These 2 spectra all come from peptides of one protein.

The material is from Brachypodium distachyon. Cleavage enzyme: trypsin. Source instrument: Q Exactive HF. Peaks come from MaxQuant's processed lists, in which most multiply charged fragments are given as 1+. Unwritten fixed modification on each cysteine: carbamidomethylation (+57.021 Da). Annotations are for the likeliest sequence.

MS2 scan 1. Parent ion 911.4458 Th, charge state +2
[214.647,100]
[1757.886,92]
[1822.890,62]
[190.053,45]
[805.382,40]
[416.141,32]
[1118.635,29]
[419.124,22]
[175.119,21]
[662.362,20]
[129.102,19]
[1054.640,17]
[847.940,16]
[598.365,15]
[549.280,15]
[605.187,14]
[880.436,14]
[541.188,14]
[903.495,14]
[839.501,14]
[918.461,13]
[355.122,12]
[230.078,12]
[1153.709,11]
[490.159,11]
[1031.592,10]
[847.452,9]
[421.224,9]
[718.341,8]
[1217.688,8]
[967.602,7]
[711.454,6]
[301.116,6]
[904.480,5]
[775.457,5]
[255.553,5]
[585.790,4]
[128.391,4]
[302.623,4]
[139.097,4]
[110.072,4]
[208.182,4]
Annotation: 175.119: y1+ | 190.053: b1+ | 301.116: int NDA | 355.122: b3-CH4SO+ | 416.141: int NDAD | 419.124: b3+ | 421.224: y3+ | 490.159: b4+ | 541.188: b5-CH4SO+ | 549.280: y4+ | 598.365: y5-CH4SO+ | 605.187: b5+ | 662.362: y5+ | 711.454: y6-CH4SO+ | 775.457: y6+ | 903.495: y7+ | 967.602: y8-CH4SO+ | 1031.592: y8+ | 1054.640: y9-CH4SO+ | 1118.635: y9+ | 1153.709: y10-CH4SO+ | 1217.688: y10+
Candidates, best first:
1) [+42.0106]-M[+15.9949]NDADVSKQILQM[+15.9949]VR, very high, 99%

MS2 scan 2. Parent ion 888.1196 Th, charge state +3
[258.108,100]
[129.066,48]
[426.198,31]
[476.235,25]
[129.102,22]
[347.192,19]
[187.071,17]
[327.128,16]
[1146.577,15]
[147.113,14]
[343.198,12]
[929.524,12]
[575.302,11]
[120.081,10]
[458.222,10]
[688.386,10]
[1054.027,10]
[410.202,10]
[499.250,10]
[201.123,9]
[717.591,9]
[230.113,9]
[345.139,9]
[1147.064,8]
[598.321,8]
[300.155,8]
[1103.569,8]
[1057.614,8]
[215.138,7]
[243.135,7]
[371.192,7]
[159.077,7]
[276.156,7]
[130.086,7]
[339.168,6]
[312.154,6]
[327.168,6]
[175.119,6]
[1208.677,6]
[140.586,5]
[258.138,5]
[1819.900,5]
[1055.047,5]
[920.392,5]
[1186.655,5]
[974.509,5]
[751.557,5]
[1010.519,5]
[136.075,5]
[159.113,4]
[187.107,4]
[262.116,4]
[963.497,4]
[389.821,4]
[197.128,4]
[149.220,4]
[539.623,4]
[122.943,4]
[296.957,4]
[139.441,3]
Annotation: 120.081: imm F | 129.066: b2+ | 129.102: y1-H2O+ | 130.086: y1-NH3+ | 147.113: y1+ | 159.077: int SA | 159.113: int SV-CO | 187.071: int GE | 187.107: int SV | 201.123: int IS | 215.138: int EI-CO | 230.113: a3+ | 243.135: int EI | 258.108: b3+ | 262.116: int FN | 276.156: y2+ | 300.155: int GEI | 343.198: a4+ | 347.192: y3+ | 371.192: b4+ | 458.222: b5+ | 476.235: y4+ | 575.302: y5+ | 688.386: y6+ | 929.524: y8+ | 974.509: y16++ | 1057.614: y9+ | 1146.577: y20++ | 1186.655: y10+
Candidates, best first:
1) AGEISVSAEEEFNIEKLQLVEAEK, very high, 99%

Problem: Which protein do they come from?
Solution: Vacuolar ATP synthase subunit E (LOC100841638, A0A0Q3GCU2).

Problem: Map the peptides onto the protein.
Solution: MNDADVSKQILQMVR (1-15), AGEISVSAEEEFNIEKLQLVEAEK (25-48).

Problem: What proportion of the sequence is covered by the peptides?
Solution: They cover 39 of 227 residues (17%).